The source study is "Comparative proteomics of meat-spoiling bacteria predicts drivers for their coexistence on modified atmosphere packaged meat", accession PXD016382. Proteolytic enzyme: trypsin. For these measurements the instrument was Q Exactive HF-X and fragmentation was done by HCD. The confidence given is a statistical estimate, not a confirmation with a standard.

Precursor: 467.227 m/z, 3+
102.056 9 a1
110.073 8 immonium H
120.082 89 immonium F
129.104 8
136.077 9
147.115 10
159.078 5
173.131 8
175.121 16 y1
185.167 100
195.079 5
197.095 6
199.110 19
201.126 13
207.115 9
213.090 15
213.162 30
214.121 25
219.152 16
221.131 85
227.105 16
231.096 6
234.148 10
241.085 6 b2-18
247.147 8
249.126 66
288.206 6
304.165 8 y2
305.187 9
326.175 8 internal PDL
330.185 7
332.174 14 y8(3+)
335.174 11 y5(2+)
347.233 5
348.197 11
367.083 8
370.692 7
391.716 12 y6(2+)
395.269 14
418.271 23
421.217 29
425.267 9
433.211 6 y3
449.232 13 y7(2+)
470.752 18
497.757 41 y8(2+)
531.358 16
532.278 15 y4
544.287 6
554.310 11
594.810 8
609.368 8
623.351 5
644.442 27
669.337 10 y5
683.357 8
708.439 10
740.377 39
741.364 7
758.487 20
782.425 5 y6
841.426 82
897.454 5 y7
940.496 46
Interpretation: EEFPDLHVEER
Est. probability: 99%
PTMs: none | Molecular formula: C61H90N16O22 | Cleavages seen: 8 of 10 | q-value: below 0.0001 | Observed mass: 1398.659 Da | Order not fixed by the main ion series: E1-F3
Likely also present: LVTFVTGEEHIR, 3+, precursor 467.60. Ions: b2 213.162, y2 288.206, y3 425.267, y4 554.310, y5 683.357, y6 740.377, y7 841.426, y8 940.496